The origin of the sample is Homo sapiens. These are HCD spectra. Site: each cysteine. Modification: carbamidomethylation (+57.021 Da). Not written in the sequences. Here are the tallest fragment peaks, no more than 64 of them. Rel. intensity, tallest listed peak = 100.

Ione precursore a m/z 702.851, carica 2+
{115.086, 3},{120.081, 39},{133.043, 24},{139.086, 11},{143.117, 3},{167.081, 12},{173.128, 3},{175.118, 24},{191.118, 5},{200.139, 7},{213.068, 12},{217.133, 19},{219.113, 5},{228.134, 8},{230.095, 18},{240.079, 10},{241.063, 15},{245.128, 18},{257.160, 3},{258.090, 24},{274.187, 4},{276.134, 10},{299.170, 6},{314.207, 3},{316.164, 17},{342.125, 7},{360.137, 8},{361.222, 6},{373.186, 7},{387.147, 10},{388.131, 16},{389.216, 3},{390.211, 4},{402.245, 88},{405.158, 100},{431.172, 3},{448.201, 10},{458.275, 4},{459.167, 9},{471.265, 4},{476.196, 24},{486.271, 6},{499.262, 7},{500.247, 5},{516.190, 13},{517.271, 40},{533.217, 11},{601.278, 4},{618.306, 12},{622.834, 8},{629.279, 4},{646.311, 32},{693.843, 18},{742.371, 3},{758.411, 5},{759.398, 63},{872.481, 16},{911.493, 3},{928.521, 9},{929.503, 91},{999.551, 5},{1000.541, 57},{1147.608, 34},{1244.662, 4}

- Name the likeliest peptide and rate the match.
  CPFAGILEN(deam)GAVR
Certainty: 99%

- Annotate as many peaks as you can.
  120.081 (imm. F), 133.043 (a1+), 175.118 (y1+), 191.118 (internal FA-CO), 217.133 (internal PF-CO), 219.113 (internal FA), 228.134 (internal GAV), 230.095 (a2+), 240.079 (b2-H2O+), 245.128 (internal PF), 257.160 (y2-NH3+), 258.090 (b2+), 274.187 (y2+), 276.134 (internal FAG), 316.164 (internal PFA), 373.186 (internal PFAG), 387.147 (b3-H2O+), 389.216 (internal FAGI), 402.245 (y4+), 405.158 (b3+), 448.201 (a4+), 476.196 (b4+), 486.271 (internal PFAGI), 500.247 (y5-NH3+), 517.271 (y5+), 533.217 (b5+), 622.834 (y12++), 693.843 (prec-H2O++), 742.371 (y7-NH3+), 872.481 (y8+), 911.493 (y9-H2O+), 929.503 (y9+), 1000.541 (y10+), 1147.608 (y11+), 1244.662 (y12+)

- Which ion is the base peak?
  The peak at m/z 405.158 belongs to b3+, i.e. the first 3 residues (CPF), charge 1+.